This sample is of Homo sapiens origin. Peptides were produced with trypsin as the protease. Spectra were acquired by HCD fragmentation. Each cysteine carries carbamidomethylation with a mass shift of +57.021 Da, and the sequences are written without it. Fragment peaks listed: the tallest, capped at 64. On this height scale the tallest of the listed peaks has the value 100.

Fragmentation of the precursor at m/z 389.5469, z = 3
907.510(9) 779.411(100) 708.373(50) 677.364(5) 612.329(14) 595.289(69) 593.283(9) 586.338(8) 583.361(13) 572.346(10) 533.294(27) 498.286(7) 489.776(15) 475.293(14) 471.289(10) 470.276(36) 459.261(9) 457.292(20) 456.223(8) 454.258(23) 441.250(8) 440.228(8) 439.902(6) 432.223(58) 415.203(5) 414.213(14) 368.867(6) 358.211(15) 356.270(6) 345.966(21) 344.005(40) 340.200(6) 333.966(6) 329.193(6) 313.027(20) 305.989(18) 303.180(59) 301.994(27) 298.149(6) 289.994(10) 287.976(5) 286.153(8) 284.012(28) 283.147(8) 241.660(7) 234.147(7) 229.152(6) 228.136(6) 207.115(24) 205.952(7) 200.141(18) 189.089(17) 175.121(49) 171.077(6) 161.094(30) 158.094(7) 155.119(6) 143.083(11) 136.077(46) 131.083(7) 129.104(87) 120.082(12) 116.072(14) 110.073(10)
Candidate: TSAKALYEQR [near certain, 99%]
Modified residues: none
Molecular formula: C50H83N15O17
Precursor error: +8.3 ppm
Share of listed intensity explained: 53%
Backbone bonds with an ion: 9 of 9
From protein: Epidermal growth factor receptor kinase substrate 8 (EPS8, Q12929)
Position in protein: 39-48
Precursor neutral mass: 1165.619 Da
Order not fixed by the main ion series: none
Explained peaks:
mz,ion
136.077,imm. Y
158.094,y1-NH3+
161.094,a2+
171.077,b2-H2O+
175.121,y1+
189.089,b2+
200.141,int(AK)
286.153,y2-NH3+
298.149,y4++
303.180,y2+
358.211,int(SAKA)
414.213,y3-H2O+
432.223,y3+
441.250,b5-H2O+
454.258,y7++
459.261,b5+
489.776,y8++
533.294,y9++
572.346,b6+
595.289,y4+
708.373,y5+
779.411,y6+
907.510,y7+